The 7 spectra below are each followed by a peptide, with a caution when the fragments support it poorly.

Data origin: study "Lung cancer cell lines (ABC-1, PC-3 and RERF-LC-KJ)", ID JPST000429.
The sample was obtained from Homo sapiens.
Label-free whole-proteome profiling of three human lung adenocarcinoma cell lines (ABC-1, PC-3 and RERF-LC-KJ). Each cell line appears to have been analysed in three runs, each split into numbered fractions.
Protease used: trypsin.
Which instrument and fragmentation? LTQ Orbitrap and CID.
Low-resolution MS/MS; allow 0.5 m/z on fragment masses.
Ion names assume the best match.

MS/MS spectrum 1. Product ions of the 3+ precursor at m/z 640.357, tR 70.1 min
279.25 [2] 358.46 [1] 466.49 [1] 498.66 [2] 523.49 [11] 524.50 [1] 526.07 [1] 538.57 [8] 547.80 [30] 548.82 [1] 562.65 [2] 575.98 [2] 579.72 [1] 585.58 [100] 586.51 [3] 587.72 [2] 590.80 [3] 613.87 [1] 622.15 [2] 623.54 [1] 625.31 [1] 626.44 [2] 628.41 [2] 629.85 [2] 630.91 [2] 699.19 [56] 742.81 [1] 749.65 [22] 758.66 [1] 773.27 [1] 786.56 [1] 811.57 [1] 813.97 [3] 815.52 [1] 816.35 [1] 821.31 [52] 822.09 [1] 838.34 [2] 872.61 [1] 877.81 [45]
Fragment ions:
| m/z | ion |
|---|---|
| 538.57 | b(7) |
| 279.25 | b(4)-H2O |
| 749.65 | b(10)-H2O |
ID: AGPAALGSAANHSAALLGRGR as its M+1 isotope
Match probability: 0.25
Close rivals: -
Neutral mass: 1918.049 Da (M+1 peak)

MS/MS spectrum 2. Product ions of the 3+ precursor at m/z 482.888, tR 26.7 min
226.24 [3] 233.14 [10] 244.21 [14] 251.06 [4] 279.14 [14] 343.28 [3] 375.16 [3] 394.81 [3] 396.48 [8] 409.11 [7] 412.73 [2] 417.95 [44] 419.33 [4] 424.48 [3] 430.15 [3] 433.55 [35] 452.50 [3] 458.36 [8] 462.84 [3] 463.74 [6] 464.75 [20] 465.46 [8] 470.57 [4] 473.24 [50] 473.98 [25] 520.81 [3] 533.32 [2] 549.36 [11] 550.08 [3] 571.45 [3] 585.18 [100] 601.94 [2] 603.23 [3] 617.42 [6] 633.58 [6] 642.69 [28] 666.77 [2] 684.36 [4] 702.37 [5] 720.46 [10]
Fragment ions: none
ID: not identified
Neutral mass: 1445.642 Da

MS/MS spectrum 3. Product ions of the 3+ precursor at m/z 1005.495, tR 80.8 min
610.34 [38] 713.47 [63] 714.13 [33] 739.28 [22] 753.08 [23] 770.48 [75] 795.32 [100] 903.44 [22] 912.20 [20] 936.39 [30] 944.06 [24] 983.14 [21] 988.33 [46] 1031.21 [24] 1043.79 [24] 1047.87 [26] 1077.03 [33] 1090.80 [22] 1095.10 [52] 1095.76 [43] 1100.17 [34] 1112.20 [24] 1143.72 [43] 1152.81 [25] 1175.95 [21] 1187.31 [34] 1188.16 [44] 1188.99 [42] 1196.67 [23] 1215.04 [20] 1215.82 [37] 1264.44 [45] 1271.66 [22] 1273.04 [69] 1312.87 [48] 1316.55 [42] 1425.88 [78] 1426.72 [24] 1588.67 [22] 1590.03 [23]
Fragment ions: none
ID: none found
Neutral mass: 3013.463 Da

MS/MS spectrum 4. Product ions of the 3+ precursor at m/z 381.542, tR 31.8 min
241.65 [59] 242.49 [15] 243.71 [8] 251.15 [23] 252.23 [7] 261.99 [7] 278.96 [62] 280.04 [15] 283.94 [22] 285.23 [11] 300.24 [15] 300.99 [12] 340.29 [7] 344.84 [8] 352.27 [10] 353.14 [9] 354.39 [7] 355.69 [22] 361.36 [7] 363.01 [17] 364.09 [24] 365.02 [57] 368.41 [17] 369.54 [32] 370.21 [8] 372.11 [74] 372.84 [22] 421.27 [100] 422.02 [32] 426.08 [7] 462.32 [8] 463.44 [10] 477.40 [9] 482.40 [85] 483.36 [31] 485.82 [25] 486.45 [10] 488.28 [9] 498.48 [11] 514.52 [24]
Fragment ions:
| m/z | ion |
|---|---|
| 372.11 | y(3) |
| 300.24 | y(5)^2 |
| 365.02 | y(6)^2 |
| 421.27 | y(7)^2 |
| 485.82 | y(8)^2 |
| 514.52 | y(9)^2 |
ID: N(+0.98)GELENIKPK
Match probability: 0.90
Close rivals: NGELEN(+0.98)IKPK, probability 0.05
Calculated monoisotopic mass: 1141.5979 Da
Share of listed intensity explained: 32%
Protein match: Platelet-activating factor acetylhydrolase IB subunit alpha2 (PAFAH1B2, P68402)
Neutral mass: 1141.604 Da
Order not fixed by the main ion series: N6-I7, K8-K10

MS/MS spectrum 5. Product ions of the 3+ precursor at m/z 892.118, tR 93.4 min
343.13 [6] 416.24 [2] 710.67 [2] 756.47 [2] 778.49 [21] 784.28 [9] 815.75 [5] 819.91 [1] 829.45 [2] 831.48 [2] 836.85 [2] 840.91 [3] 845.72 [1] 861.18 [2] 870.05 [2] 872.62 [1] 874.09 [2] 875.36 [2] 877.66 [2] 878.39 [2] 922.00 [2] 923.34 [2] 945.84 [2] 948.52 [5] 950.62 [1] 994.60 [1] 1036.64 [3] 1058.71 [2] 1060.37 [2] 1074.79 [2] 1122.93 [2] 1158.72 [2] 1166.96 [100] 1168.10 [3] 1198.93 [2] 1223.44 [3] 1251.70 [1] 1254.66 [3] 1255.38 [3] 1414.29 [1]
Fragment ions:
| m/z | ion |
|---|---|
| 923.34 | y(8) |
| 840.91 | y(15)^2 |
| 343.13 | b(6)^2 |
| 829.45 | b(8) |
| 875.36 | b(16)^2 |
| 784.28 | y(14)-NH3^2 |
ID: VARDRSSGYPLTIEGFAYLWSGAR as its M+2 isotope
Match probability: 0.60
Close rivals: QLDLTWLRPTEPGSEGDYMVLPR as its M+1 isotope, probability 0.15
Neutral mass: 2673.332 Da (M+2 peak)

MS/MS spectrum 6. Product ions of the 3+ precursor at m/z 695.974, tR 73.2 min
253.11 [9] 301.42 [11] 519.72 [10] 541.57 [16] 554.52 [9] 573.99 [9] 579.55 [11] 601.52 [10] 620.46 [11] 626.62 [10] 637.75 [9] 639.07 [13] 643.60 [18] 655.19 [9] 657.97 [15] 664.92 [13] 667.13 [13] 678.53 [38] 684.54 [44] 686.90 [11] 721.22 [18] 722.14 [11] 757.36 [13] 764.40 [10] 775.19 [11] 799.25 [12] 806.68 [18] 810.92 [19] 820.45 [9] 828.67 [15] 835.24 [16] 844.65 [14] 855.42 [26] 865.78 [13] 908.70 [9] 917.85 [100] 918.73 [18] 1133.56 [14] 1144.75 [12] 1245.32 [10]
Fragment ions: none
ID: unassigned
Neutral mass: 2084.900 Da

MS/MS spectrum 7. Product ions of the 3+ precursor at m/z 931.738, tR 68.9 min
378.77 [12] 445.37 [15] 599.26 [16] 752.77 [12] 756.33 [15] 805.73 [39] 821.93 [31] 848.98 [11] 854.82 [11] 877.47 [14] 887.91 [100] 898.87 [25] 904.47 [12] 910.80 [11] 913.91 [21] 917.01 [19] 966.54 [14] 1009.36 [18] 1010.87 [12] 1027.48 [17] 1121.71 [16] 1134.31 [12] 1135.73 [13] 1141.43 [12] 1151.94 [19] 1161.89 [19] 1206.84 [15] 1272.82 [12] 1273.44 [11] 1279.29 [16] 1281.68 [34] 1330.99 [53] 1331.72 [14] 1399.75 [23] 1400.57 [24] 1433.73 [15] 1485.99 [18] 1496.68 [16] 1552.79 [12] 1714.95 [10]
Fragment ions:
| m/z | ion |
|---|---|
| 1009.36 | b(12) |
| 1010.87 | b(22)^2 |
| 1273.44 | b(26)^2 |
| 877.47 | b(10)-H2O |
ID: M(+15.99)AASGESGTSGGGGSTEEAFMTFYSEVK as its M+2 isotope
Match probability: 0.50
Close rivals: MAASGESGTSGGGGSTEEAFM(+15.99)TFYSEVK as its M+2 isotope, probability 0.10
Neutral mass: 2792.192 Da (M+2 peak)